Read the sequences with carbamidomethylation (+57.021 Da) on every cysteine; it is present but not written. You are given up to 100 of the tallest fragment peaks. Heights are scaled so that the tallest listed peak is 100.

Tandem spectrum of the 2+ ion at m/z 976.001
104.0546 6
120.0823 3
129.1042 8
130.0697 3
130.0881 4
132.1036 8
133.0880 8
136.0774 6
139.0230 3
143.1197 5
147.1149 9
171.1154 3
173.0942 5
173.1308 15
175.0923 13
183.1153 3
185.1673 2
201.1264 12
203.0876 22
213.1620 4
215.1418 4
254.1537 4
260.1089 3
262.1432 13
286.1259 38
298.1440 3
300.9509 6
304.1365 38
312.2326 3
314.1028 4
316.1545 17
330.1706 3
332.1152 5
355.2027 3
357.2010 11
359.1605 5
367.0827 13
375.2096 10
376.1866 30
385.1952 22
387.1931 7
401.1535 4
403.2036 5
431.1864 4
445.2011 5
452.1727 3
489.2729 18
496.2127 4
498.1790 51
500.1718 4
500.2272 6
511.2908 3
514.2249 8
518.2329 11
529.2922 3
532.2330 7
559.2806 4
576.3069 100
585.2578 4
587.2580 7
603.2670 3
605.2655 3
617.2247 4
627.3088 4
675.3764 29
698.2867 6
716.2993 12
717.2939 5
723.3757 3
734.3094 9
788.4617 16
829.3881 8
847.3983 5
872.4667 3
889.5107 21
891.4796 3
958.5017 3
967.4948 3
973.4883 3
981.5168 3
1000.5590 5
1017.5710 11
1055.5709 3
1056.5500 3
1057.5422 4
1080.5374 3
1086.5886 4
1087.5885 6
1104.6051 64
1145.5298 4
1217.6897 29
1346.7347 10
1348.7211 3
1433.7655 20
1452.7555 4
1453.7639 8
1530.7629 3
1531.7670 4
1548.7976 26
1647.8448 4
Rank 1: MATVDSEISQTLVSLNDK
Confidence: 99%
PTMs: none | Intensity explained: 74% | Neutral mass: 1949.987 Da | Residues the ladder does not order: M1-A2
Fragment matches: 147.1149 y(1), 262.1432 y(2), 376.1866 y(3), 489.2729 y(4), 576.3069 y(5), 675.3764 y(6), 788.4617 y(7), 889.5107 y(8), 1017.5710 y(9), 1104.6051 y(10), 1217.6897 y(11), 1346.7347 y(12), 1433.7655 y(13), 1548.7976 y(14), 203.0876 b(2), 304.1365 b(3), 403.2036 b(4), 518.2329 b(5), 605.2655 b(6), 734.3094 b(7), 847.3983 b(8), 129.1042 y(1)-H2O, 130.0881 y(1)-NH3, 359.1605 y(3)-NH3, 559.2806 y(5)-NH3, 1086.5886 y(10)-H2O, 1531.7670 y(14)-NH3, 286.1259 b(3)-H2O, 385.1952 b(4)-H2O, 500.2272 b(5)-H2O, 587.2580 b(6)-H2O, 716.2993 b(7)-H2O, 829.3881 b(8)-H2O, 1145.5298 b(11)-H2O, 175.0923 a(2), 375.2096 a(4), 967.4948 prec-NH3²⁺, 173.0942 int AT, 173.1308 int TV-CO, 183.1153 int TV-H2O, 185.1673 int LV-CO, 201.1264 int TV, 213.1620 int LV, 215.1418 int TL, 298.1440 int TVD-H2O, 314.1028 int DSE-H2O, 316.1545 int TVD, 330.1706 int SEI, 332.1152 int DSE, 387.1931 int ATVD, 431.1864 int VDSE, 445.2011 int DSEI, 104.0546 immonium M

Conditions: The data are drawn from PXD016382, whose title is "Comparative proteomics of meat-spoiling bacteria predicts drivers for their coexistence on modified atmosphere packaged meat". Recorded for this sample: material: bacterial cells; medium: meat simulation medium; time: exponential growth phase. enzyme=trypsin. The instrument in this experiment was Q Exactive HF-X; ions were fragmented by HCD.